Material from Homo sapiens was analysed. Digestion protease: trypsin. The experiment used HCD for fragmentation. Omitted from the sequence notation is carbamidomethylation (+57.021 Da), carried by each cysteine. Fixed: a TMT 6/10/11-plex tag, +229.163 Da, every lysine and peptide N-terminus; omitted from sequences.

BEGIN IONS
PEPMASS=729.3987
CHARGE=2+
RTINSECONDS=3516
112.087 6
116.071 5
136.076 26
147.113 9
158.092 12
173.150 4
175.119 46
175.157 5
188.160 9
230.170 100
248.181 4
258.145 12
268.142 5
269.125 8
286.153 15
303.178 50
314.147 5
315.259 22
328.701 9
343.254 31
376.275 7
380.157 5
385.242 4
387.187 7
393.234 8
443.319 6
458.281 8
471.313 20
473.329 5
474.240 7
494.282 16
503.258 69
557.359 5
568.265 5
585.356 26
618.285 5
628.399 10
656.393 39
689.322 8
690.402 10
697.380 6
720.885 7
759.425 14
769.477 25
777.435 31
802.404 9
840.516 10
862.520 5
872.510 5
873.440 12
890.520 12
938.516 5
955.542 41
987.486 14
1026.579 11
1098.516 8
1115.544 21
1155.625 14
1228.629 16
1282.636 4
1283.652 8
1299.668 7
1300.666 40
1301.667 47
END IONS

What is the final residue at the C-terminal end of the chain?
R = arginine.

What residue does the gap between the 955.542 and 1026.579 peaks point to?
The distance between the peaks is 71.037, which fits the residue mass of alanine (A), 71.037.

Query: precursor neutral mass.
1456.783 Da; that is (m/z − 1.00728) times 2.

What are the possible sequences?
- LQNAIADAEQR, firm

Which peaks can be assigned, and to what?
230.170: intact tag; 503.258: y4; 303.178: y2; 175.119: y1; 955.542: b7; 656.393: b4; 343.254: b1; 585.356: b3; 769.477: b5; 315.259: a1; 1115.544: y10; 471.313: b2; 286.153: y2-NH3; 987.486: y9; 1155.625: b9; 873.440: y8; 158.092: y1-NH3; 1026.579: b8; 840.516: b6; 628.399: a4; 802.404: y7; 689.322: y6; 1098.516: y10-NH3; 720.885: p-NH3^2; 112.087: R-NH3 immonium; 443.319: a2; 557.359: a3; 618.285: y5; 314.147: internal QNA; 938.516: b7-NH3

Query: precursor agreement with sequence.
We calculate m/z 729.3991, so the error is -0.6 ppm.

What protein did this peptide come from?
Keratin, type II cytoskeletal 5 (KRT5, P13647), residues 410 to 420.

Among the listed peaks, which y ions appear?
y1, y2, y4, y5, y6, y7, y8, y9 and y10.

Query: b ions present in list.
b1, b2, b3, b4, b5, b6, b7, b8 and b9.